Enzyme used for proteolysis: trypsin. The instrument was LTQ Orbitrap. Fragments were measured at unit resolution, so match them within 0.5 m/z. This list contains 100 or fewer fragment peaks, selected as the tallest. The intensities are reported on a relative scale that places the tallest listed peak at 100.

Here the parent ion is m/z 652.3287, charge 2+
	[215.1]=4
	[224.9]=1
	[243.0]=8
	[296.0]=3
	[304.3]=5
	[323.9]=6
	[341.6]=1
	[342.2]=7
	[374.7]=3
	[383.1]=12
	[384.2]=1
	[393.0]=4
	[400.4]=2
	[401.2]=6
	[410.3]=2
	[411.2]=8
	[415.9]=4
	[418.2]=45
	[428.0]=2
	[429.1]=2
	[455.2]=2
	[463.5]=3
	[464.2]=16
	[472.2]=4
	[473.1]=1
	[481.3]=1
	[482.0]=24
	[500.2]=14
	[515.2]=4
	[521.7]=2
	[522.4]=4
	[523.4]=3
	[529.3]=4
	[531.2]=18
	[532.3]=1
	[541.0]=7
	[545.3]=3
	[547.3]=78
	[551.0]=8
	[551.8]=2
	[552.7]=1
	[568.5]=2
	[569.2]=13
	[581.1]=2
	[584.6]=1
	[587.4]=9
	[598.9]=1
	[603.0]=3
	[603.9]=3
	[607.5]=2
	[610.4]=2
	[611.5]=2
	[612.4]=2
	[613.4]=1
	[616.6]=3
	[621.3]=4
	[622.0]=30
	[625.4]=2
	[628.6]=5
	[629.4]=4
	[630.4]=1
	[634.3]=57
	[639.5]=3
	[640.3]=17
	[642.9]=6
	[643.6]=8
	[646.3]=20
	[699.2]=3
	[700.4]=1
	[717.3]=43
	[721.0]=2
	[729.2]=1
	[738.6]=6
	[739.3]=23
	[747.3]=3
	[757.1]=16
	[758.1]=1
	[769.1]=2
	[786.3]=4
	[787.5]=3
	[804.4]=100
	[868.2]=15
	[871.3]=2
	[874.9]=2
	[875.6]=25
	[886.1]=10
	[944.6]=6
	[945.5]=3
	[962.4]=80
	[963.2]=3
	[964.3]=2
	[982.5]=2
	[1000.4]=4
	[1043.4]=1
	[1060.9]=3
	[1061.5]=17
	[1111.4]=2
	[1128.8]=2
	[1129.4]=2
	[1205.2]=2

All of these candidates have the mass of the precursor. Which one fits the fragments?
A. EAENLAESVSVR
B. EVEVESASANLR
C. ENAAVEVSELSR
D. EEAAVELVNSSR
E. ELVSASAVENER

It's E: ELVSASAVENER.

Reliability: confident
Assignments:
215.1  a2
243.0  b2
304.3  y2
342.2  b3
411.2  b4-18
418.2  y3
472.2  a5
482.0  y9(2+) or b5-18
500.2  b5
529.3  y4-18
531.2  y10(2+)
547.3  y4
569.2  b6-18
587.4  b6
640.3  b7-18
643.6  precursor-18(2+)
646.3  y5
699.2  y6-18
717.3  y6
739.3  b8-18
786.3  y7-18
787.5  y7-18 iso1
804.4  y7
875.6  y8
962.4  y9
982.5  b10-18
1000.4  b10
1061.5  y10
1111.4  b11-18
1129.4  b11